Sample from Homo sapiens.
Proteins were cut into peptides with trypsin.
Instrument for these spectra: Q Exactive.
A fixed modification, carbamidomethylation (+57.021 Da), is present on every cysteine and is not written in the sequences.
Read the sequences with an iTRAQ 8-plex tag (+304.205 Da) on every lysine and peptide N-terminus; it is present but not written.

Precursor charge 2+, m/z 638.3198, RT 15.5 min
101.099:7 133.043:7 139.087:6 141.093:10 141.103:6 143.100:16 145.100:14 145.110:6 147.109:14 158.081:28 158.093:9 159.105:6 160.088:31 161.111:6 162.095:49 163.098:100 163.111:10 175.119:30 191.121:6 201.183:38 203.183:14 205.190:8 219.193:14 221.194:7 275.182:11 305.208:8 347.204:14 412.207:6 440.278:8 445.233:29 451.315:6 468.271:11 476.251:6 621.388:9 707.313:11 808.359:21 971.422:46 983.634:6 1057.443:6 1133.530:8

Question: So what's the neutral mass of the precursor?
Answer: With 1.00728 as the proton mass, (m/z − 1.00728) × 2 = 1274.625 Da.

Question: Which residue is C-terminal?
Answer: R (arginine).

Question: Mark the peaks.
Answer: 175.12: y1; 808.36: y7; 347.20: y3; 468.27: b1; 707.31: y6; 158.09: y1-NH3; 440.28: a1; 133.04: immonium C(cam); 476.25: y4

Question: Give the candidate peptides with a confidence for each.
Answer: YTACETAR
Match probability: 99%